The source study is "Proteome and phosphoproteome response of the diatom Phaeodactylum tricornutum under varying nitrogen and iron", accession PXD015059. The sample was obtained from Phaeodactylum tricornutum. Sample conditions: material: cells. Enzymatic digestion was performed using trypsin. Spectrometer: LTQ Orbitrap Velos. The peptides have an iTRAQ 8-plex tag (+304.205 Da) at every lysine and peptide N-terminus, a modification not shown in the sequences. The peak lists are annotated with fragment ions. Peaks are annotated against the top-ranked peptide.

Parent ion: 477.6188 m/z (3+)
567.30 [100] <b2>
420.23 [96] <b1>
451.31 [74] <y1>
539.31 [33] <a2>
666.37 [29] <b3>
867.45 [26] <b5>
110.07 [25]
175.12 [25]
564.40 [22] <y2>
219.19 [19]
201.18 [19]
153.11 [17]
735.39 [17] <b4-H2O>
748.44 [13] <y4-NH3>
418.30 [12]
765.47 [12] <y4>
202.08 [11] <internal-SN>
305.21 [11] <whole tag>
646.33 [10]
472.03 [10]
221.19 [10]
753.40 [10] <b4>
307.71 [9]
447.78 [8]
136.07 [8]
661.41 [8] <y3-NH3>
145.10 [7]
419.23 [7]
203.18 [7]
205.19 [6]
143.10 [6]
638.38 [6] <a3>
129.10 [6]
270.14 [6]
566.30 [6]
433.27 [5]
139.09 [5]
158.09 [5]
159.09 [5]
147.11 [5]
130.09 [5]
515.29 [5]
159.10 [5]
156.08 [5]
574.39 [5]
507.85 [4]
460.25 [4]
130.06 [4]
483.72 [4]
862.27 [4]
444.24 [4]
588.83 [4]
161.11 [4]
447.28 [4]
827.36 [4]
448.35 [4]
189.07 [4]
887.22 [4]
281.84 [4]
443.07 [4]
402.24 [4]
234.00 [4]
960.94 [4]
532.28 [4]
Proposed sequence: DFVSNLK
Match probability: 98%
Formula: C51[13C]14H107N15[15N]2O18
Calculated monoisotopic mass: 1429.8390 Da
Mass error: -3.1 ppm
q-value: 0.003
Organism: Phaeodactylum tricornutum